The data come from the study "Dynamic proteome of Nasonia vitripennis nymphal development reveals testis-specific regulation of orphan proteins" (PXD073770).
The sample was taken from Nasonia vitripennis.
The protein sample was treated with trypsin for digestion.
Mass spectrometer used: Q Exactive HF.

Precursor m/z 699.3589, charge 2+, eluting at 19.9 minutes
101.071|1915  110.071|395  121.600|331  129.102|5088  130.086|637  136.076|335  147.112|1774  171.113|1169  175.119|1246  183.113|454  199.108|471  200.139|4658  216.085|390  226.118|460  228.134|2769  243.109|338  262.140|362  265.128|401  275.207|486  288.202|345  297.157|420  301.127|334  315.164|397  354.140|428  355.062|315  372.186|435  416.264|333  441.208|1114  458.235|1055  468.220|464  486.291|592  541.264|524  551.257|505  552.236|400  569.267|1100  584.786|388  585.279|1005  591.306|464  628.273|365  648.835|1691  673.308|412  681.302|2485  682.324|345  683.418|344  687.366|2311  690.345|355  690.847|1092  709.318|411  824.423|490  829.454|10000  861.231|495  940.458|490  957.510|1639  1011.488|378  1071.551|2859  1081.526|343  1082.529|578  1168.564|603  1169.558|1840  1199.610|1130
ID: TPQNQPSTQQLR
Match confidence: secure, 99%
PTMs: none | Calculated monoisotopic mass: 1396.7059 Da | Matched intensity: 43% | Residues whose order the peaks leave open: P6-Q9
Explained peaks:
| m/z | ion |
|---|---|
| 101.07 | imm(Q) |
| 171.11 | a2 |
| 175.12 | y1 |
| 199.11 | b2 |
| 288.20 | y2 |
| 416.26 | y3 |
| 441.21 | b4 |
| 468.22 | internal-PQNQ |
| 551.26 | b5-18 |
| 552.24 | b5-17 |
| 569.27 | b5 |
| 591.31 | y10-18^2+ |
| 648.84 | y11^2+ |
| 690.85 | precursor-17^2+ |
| 829.45 | y7 |
| 957.51 | y8 |
| 1071.55 | y9 |
| 1199.61 | y10 |